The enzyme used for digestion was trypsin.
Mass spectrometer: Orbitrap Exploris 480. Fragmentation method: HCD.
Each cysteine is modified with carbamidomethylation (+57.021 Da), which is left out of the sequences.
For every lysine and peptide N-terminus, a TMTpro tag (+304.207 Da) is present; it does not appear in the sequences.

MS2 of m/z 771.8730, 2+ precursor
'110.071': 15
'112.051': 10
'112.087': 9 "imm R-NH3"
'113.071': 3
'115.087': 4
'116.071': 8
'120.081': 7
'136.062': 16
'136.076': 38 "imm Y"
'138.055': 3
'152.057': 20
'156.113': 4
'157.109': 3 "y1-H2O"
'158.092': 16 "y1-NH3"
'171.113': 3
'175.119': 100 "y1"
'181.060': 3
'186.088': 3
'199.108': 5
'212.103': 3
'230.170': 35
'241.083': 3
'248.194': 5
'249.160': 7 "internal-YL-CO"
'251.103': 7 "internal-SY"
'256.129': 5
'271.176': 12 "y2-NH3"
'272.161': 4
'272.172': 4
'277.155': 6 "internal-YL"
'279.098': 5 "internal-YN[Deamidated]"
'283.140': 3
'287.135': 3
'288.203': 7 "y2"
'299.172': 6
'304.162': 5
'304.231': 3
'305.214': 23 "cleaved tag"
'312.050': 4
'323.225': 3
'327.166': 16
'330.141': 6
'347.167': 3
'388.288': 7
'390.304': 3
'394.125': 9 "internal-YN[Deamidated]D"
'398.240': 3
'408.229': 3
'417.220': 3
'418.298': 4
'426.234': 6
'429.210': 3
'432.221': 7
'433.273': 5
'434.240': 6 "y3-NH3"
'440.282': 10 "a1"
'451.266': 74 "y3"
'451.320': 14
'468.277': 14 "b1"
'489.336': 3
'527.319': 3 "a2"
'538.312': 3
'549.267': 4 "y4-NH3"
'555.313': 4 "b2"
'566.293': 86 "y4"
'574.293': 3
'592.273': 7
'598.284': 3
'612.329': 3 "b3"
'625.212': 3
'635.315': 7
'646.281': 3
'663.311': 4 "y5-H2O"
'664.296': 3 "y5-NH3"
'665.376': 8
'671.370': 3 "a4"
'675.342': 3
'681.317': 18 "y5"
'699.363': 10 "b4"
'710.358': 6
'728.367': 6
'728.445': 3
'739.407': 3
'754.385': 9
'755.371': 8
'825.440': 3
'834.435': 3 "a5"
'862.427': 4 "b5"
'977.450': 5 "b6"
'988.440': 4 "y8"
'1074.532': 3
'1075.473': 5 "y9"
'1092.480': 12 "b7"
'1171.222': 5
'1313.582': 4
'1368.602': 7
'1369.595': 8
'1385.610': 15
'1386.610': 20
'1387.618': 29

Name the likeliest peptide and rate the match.
YSGSYN[Deamidated]DYLR
How sure: 99%

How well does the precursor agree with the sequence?
-0.5 ppm, based on a calculated m/z of 771.8734.

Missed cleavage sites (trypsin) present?
The peptide contains none.